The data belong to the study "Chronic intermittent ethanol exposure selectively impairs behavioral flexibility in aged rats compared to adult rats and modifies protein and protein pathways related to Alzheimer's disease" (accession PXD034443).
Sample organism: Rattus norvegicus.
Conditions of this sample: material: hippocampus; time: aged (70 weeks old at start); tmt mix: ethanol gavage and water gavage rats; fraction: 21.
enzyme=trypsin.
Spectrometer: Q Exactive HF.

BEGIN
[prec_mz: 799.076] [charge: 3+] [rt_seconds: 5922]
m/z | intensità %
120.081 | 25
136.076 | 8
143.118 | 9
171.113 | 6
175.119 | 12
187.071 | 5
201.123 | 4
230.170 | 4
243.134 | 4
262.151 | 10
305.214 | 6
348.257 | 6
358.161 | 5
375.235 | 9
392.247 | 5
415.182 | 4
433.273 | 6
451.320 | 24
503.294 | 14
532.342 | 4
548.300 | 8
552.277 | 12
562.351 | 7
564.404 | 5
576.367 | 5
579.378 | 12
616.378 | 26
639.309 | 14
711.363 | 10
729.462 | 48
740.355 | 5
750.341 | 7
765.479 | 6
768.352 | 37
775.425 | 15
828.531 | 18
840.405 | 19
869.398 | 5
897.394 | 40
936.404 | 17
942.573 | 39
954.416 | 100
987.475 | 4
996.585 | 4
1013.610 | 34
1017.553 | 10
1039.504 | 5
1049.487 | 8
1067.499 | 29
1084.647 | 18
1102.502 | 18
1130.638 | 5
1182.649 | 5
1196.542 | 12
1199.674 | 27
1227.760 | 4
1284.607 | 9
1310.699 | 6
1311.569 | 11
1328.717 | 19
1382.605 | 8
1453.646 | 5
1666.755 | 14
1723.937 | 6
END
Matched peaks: 175.119 = y1 +R, 262.151 = y2 +S, 375.235 = y3 +L, 503.294 = y4 +Q, 616.378 = y5 +L, 729.462 = y6 +L, 828.531 = y7 +V, 942.573 = y8 +N, 1013.610 = y9 +A, 1084.647 = y10 +A, 1199.674 = y11 +D, 1328.717 = y12 +E, 392.247 = b1 +[TMTpro]-S, 552.277 = b2 +C[Carbamidomethyl], 639.309 = b3 +S, 768.352 = b4 +E, 897.394 = b5 +E, 954.416 = b6 +G, 1067.499 = b7 +L, 1196.542 = b8 +E, 1311.569 = b9 +D, 1382.605 = b10 +A, 1453.646 = b11 +A, 1666.755 = b13 +NV, 996.585 = y9-NH3, 1182.649 = y11-NH3, 1310.699 = y12-H2O, 750.341 = b4-H2O, 936.404 = b6-H2O, 1049.487 = b7-H2O, 740.355 = a4, 869.398 = a5, 1039.504 = a7, 143.118 = internal-GL-CO, 171.113 = internal-GL, 187.071 = internal-EG, 201.123 = internal-LS, 243.134 = internal-LE, 358.161 = internal-LED, 415.182 = internal-GLED, 305.214 = tag ion
Putative peptide: [TMTpro]-SC[Carbamidomethyl]SEEGLEDAANVLLQLSR
Estimated probability: 99%
Other contenders: none
Modifications: a TMTpro tag on the N-terminus and carbamidomethylation on C2
Formula: C93[13C]7H168N26[15N]2O37S
Calculated mass: 2394.2021 Da
Intensity explained: 75%
Cleavages seen: 18 of 18
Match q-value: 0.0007
Specificity: one end was not made by the enzyme
Stretches of unproven order: none